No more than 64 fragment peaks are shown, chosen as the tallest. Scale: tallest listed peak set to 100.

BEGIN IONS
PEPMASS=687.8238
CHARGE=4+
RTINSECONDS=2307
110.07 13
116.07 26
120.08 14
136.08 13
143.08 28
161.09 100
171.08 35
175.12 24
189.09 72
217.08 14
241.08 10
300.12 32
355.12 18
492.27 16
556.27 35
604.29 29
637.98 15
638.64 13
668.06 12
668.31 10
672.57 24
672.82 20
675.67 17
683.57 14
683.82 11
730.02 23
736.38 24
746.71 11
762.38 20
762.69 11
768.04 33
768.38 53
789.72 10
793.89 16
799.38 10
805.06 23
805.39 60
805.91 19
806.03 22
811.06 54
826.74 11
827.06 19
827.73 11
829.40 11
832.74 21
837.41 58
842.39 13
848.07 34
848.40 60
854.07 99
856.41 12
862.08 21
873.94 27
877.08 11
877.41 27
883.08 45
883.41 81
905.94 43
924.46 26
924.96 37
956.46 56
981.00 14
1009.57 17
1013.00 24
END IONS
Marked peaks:
| m/z | ion |
|---|---|
| 175.12 | y1 +R |
| 556.27 | y4 +PM(+15.99)H |
| 736.38 | y12++ |
| 793.89 | y13++ +D |
| 837.41 | y14++ +S |
| 905.94 | y15++ +H |
| 604.29 | y15+++ |
| 956.46 | y16++ +T |
| 637.98 | y16+++ |
| 1013.00 | y17++ +L |
| 675.67 | y17+++ |
| 730.02 | y18+++ +Y |
| 768.04 | y19+++ +N |
| 811.06 | y20+++ +E |
| 854.07 | y21+++ +E |
| 883.08 | y22+++ +S |
| 189.09 | b2 +TS |
| 492.27 | y4-CH4SO |
| 873.94 | y15-CH4SO++ |
| 924.46 | y16-CH4SO++ |
| 981.00 | y17-CH4SO++ |
| 171.08 | b2-H2O |
| 300.12 | b3-H2O |
| 161.09 | a2 |
| 683.57 | p-NH3++++ |
| 217.08 | internal SE |
| 110.07 | Imm-H |
| 120.08 | Imm-F |
| 136.08 | Imm-Y |
| 683.82 | p-NH3++++ isotope |
| 768.38 | y19+++ isotope |
| 883.41 | y22+++ isotope |
| 924.96 | y16-CH4SO++ isotope |
Rank 1: TSEENYLTHSDTARIQQAFPM(+15.99)HR
Assignment confidence: 99%
Modified residues: oxidation on M21 | Chemical formula: C116H178N36O40S | Calculated monoisotopic mass: 2747.2722 Da | Precursor error: -2.2 ppm | Bond coverage: 13 of 22 | Protein match: tRNA (adenine(37)-N6)-methyltransferase (TRMO, Q9BU70) | Species: Homo sapiens | Precursor neutral mass: 2747.266 Da | Stretches of unproven order: T12-F19, P20-H22

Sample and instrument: Source organism: Homo sapiens. Proteins were digested with trypsin. Fragmented by HCD.